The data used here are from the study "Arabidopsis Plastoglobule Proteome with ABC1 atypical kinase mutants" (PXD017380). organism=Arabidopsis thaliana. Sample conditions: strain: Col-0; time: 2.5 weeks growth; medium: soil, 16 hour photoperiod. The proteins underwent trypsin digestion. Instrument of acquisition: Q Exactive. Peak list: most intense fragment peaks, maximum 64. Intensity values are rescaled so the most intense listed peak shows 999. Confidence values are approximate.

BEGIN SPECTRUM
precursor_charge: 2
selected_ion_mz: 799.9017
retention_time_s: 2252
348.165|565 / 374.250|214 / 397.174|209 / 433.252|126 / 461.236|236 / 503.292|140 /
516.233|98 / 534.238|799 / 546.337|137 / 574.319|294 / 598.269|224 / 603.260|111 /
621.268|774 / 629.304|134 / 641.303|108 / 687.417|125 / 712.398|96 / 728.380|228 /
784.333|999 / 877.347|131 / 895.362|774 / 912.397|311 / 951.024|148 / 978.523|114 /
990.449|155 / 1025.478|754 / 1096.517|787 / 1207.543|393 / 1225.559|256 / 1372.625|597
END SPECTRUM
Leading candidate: LLFEALQYSHVC[Trioxidation]K (probable)
Modifications: trioxidation on C12
Molecular formula: C72H111N17O22S
Calculated monoisotopic mass: 1597.7810 Da
Precursor mass error: +4.9 ppm
Fragment matches:
ion	m/z
y6	784.33
y4	534.24
y9	1096.52
y5	621.27
y7-NH3	895.36
y8	1025.48
y11	1372.63
y10-H2O	1207.54
y7	912.40
b5	574.32
y10	1225.56
b3	374.25
y3	397.17
b4	503.29
b6	687.42
b8	978.52
y5-H2O	603.26